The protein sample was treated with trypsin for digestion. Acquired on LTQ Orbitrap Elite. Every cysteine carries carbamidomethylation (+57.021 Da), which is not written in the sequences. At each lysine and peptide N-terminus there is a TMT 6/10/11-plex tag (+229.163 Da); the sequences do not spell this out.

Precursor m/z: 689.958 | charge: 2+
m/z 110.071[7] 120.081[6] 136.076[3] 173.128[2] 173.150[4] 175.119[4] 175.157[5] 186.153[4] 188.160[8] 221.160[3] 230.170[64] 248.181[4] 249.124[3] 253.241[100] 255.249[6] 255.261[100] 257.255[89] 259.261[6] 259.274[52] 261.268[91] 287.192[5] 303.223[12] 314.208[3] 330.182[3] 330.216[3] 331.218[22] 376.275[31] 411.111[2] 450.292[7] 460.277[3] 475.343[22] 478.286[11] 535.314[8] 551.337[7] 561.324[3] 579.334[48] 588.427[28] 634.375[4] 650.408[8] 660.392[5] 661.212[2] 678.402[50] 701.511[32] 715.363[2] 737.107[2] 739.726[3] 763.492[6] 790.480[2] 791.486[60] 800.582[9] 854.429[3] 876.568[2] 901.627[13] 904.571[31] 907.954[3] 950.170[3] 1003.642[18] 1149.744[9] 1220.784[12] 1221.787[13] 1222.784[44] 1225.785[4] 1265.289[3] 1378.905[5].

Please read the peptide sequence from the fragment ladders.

Precursor neutral mass is 1377.901 Da (m/z 689.958, charge state 2+).

Here is the y series, read from the C-terminus and starting from water plus a proton (19.018):
y1 376.275: +357.257 = K(+229.16)
y2 475.343: +99.068 = V
y3 588.427: +113.084 = L/I
y4 701.511: +113.084 = L/I
y5 800.582: +99.071 = V
y6 901.627: +101.045 = T
Delta (MH+ - last y): 477.28 = a gap that fits F + T, after taking off the terminal +229.16 (order open)

b-ion ladder, read starting at the N-terminus, from a single proton (1.007):
b1 331.218: +330.211 = T with the terminal +229.16
b2 478.286: +147.068 = F
b3 579.334: +101.048 = T
b4 678.402: +99.068 = V
b5 791.486: +113.084 = L/I
b6 904.571: +113.085 = L/I
b7 1003.642: +99.071 = V
Last b -> MH+ - H2O (whole peptide): 357.26 = K(+229.16)

It matches TFTVLLVK, which is 1377.900 Da by calculation. The steps do not tell L from I, so the letters chosen there are not shown by the ladders.

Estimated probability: 0.99
Assignments: 230.170 [cleaved tag], 791.486 [b5], 678.402 [b4], 579.334 [b3], 701.511 [y4], 904.571 [b6], 376.275 [y1], 588.427 [y3], 331.218 [b1], 475.343 [y2], 1003.642 [b7], 901.627 [y6], 303.223 [a1], 478.286 [b2], 800.582 [y5], 650.408 [a4], 551.337 [a3], 450.292 [a2], 763.492 [a5], 120.081 [F immonium], 1378.905 [precursor], 660.392 [b4-H2O], 561.324 [b3-H2O], 314.208 [TVL internal], 460.277 [b2-H2O]